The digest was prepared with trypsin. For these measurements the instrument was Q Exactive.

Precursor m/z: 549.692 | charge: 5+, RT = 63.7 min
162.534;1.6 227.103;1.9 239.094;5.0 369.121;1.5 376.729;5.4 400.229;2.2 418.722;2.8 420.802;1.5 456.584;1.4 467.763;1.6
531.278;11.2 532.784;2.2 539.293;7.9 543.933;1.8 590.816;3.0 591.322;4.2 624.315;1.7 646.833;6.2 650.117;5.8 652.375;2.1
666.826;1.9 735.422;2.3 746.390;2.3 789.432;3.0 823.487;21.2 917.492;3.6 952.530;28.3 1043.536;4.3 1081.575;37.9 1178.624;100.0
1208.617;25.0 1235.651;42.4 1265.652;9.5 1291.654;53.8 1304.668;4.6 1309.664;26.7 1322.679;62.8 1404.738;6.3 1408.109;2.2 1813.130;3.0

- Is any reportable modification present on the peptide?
  Yes. Present: deamidation on N5.

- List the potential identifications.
  APVRN(+0.98)LHQSGFTLSGPEEAPVRPAGR - good, 85% / APVR(+0.98)NLHQSGFTLSGPEEAPVRPAGR - speculative, 10%
Same sequence; the site is what is uncertain.

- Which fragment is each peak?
  internal PE 227.103, y(7)++ 376.729, y(4) 400.229, y(9)-H2O++ 467.763, b(10)++ 531.278, b(5) 539.293, b(6) 652.375, y(7)-NH3 735.422, b(14)-H2O++ 746.390, b(7) 789.432, y(8) 823.487, b(8) 917.492, y(9) 952.530, b(10)-H2O 1043.536, y(10) 1081.575, y(11) 1178.624, b(11) 1208.617, y(12) 1235.651, b(12)-H2O 1291.654, y(13)-H2O 1304.668, b(12) 1309.664, y(13) 1322.679, b(13)-H2O 1404.738

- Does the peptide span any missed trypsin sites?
  1 missed: after R4.

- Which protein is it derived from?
  Dihydropyrimidinase-related protein 3 (LOC113063822, A0A6P6LZU9, Carassius auratus), residues 526 to 551.

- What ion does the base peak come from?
  m/z 1178.624 = y(11); the last 11 residues (PEEAPVRPAGR), charge 1+.